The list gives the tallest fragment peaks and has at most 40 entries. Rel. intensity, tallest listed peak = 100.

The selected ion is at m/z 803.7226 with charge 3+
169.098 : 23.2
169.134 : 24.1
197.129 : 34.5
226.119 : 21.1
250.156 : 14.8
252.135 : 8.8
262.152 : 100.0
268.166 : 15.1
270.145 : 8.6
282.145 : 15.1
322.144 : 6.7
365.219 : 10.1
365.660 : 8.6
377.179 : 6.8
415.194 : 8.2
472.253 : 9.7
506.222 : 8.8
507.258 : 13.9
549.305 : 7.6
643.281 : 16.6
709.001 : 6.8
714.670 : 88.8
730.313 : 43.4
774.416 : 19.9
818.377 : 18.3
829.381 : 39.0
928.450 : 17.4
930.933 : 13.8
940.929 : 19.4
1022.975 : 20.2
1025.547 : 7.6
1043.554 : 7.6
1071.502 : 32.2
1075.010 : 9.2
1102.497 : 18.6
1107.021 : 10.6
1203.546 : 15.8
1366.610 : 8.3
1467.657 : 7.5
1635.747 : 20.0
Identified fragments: 262.15 y(2), 714.67 y(19)+++, 730.31 y(6), 829.38 y(7), 197.13 b(2), 1071.50 y(19)++, 169.13 a(2), 169.10 internal PA, 226.12 internal PQ, 1022.98 y(18)++, 1635.75 y(14), 774.42 b(8), 1102.50 y(9), 818.38 y(14)++, 928.45 y(8), 643.28 y(5), 1203.55 y(10), 282.15 internal PPS, 268.17 b(3), 250.16 b(3)-H2O, 507.26 internal PPSPQ, 930.93 y(16)++, 1107.02 y(20)++, 365.22 b(4), 506.22 y(4), 252.14 internal PAT-H2O, 270.15 internal PAT, 365.66 y(6)++, 1366.61 y(11), 415.19 y(7)++, 549.31 b(6), 1025.55 b(11)-H2O, 1043.55 b(11), 1467.66 y(12), 377.18 y(3), 322.14 y(5)++
What it could be:
#1 VPAPPSPQPATYTC(pam)VVSHEDSR 0.90
Modified residues: propionamide on C14 | Elemental formula: C104H161N29O35S | Matched intensity: 94% | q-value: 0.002 | Order not shown by the fragments: V1-P2, P5-S6, P7-Q8, P9-A10, S21-R22

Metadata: Source species: Homo sapiens. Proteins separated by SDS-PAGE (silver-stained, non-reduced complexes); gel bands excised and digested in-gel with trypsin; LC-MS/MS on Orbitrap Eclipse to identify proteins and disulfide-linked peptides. Proteolytic enzyme: trypsin. MS instrument: Orbitrap Eclipse | fragmentation: HCD.